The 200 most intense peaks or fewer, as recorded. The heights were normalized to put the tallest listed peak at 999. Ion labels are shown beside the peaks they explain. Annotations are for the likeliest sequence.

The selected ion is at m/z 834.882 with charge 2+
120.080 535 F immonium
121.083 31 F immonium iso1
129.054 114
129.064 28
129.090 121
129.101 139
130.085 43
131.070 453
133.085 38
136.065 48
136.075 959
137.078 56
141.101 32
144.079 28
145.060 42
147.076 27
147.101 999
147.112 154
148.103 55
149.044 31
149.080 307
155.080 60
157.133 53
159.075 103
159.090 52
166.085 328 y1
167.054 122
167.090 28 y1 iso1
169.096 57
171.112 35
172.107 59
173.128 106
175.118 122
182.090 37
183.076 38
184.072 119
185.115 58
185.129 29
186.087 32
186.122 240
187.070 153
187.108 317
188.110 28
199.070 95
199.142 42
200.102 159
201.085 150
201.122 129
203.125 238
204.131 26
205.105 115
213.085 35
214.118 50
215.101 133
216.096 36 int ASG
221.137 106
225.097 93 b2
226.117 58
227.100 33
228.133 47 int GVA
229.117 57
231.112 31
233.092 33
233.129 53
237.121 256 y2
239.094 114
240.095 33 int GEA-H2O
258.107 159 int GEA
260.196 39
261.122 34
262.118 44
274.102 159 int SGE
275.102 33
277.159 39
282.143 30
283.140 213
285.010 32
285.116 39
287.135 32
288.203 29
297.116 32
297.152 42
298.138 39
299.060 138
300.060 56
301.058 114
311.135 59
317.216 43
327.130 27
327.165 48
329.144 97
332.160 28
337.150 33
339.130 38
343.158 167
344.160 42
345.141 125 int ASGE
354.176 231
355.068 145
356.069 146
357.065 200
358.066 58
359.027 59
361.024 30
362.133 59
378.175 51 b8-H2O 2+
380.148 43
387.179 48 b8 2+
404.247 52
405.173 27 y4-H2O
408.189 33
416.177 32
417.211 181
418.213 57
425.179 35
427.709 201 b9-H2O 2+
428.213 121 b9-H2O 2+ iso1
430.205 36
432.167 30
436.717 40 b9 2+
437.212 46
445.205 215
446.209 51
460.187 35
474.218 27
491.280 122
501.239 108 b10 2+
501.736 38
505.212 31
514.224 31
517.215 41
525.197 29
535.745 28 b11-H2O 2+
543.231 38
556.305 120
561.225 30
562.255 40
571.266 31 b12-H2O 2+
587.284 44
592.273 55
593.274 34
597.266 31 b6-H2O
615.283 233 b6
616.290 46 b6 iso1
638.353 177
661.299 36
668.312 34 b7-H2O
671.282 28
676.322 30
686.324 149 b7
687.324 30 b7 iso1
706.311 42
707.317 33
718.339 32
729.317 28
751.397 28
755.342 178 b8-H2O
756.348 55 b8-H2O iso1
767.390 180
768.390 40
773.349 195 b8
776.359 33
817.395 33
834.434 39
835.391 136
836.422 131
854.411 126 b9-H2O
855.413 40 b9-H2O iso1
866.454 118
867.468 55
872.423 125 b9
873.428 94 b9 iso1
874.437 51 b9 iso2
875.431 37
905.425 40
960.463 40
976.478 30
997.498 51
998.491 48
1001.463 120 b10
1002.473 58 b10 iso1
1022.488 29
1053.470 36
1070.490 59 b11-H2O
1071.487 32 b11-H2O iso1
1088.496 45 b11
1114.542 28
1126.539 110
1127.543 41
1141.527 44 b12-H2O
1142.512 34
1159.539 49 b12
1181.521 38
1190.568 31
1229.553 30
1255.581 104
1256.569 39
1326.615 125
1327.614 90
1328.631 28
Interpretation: HSFSGVASVESASGEAF
Certainty: 99%
Cleavages seen: 10 of 16
Neutral mass: 1667.749 Da
Peptide ends: one end was not made by the enzyme

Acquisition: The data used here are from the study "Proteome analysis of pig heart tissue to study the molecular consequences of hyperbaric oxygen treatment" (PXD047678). The sample derives from Sus scrofa domesticus. Conditions of this sample: material: heart tissue (left ventricle); treatment: control (normobaric ventilation); extract: Triton X-100 insoluble pellet (myofilaments). Enzyme used for proteolysis: trypsin. Instrument used: Q Exactive. Fragmentation used: HCD.